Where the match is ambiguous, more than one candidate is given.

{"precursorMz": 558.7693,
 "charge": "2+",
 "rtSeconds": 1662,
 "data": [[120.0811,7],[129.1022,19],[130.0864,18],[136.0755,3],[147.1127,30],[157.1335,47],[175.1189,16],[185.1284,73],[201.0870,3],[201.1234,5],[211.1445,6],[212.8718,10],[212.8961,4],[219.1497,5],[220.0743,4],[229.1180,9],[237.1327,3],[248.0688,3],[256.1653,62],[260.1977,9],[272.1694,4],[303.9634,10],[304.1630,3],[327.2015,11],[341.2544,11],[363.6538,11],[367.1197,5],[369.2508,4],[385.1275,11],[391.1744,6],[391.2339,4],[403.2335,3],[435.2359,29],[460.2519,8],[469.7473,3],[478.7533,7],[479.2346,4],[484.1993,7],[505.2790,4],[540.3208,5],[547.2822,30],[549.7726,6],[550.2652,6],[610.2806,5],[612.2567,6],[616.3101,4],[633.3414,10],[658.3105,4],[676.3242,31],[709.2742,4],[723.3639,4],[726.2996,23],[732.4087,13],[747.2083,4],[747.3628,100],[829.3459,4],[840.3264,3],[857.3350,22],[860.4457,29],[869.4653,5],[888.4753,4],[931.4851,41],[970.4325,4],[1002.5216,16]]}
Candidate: ALQC[Carbamidomethyl]HIC[Carbamidomethyl]SK
Estimated probability: 90%
Next best: n/a
Precursor mass error: +2.2 ppm; Share of listed intensity explained: 24%; Bond coverage: 4 of 8; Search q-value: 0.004; Precursor neutral mass: 1115.524 Da; Order taken from the database: A1-L2, Q3-H5, C7-S8
Fragment ions:
  147.1127 y1
  185.1284 b2
  610.2806 b5
  723.3639 b6
  970.4325 b8
  129.1022 y1-18
  130.0864 y1-17
  157.1335 a2
  549.7726 parent-18^2+
  550.2652 parent-17^2+

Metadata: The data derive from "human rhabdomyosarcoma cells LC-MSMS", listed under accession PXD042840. This one is from Homo sapiens. The digest was prepared with trypsin. Acquisition details: instrument Q Exactive HF, fragmentation HCD.